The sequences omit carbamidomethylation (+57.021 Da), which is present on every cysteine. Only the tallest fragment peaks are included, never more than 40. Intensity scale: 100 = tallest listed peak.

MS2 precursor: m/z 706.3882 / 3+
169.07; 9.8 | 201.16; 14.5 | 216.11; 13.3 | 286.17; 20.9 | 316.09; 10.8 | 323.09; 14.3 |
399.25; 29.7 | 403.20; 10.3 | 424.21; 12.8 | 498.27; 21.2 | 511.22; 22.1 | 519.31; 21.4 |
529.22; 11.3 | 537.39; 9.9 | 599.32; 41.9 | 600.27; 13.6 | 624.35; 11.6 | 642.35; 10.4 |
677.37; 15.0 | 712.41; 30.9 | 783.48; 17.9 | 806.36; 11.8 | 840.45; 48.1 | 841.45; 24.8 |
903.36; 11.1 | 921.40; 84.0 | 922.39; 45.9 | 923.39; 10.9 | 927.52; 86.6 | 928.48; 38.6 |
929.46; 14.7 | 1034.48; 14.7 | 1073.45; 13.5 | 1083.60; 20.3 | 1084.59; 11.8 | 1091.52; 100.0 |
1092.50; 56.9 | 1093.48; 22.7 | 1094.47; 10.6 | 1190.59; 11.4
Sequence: K[+8.0142]GEPVSAEDLGVSGALTVLMK[+8.0142] - 99%
Mods: a heavy SILAC label on K1 and a heavy SILAC label on K21
Molecular formula: C79[13C]12H157N19[15N]4O31S
Theoretical neutral mass: 2116.1421 Da
Explained intensity: 81%
Source protein: C-1-tetrahydrofolate synthase, cytoplasmic (MTHFD1, P11586)
Residues: 596-616
Protein's organism: Homo sapiens
Precursor neutral mass: 2116.143 Da
Order taken from the database: K1-E3, P4-V5, S6-A7, M20-K21
Assignments:
169.07; 9.8 <?> | 201.16; 14.5 <?> | 216.11; 13.3 <?> | 286.17; 20.9 <y2> | 316.09; 10.8 <?> | 323.09; 14.3 <b3> |
399.25; 29.7 <y3> | 403.20; 10.3 <b4-NH3> | 424.21; 12.8 <?> | 498.27; 21.2 <y4> | 511.22; 22.1 <?> | 519.31; 21.4 <b5> |
529.22; 11.3 <?> | 537.39; 9.9 <b11-H2O++> | 599.32; 41.9 <y5> | 600.27; 13.6 <y5 13C> | 624.35; 11.6 <?> | 642.35; 10.4 <?> |
677.37; 15.0 <b7> | 712.41; 30.9 <y6> | 783.48; 17.9 <y7> | 806.36; 11.8 <b8> | 840.45; 48.1 <y8> | 841.45; 24.8 <y8 13C> |
903.36; 11.1 <b9-H2O> | 921.40; 84.0 <b9> | 922.39; 45.9 <b9 13C> | 923.39; 10.9 <?> | 927.52; 86.6 <y9> | 928.48; 38.6 <y9 13C> |
929.46; 14.7 <?> | 1034.48; 14.7 <b10> | 1073.45; 13.5 <?> | 1083.60; 20.3 <y11> | 1084.59; 11.8 <y11 13C> | 1091.52; 100.0 <b11> |
1092.50; 56.9 <b11 13C> | 1093.48; 22.7 <?> | 1094.47; 10.6 <?> | 1190.59; 11.4 <b12>

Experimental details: Origin (species): Homo sapiens. The instrument was Orbitrap Fusion. Fragment tolerance: 0.5 m/z.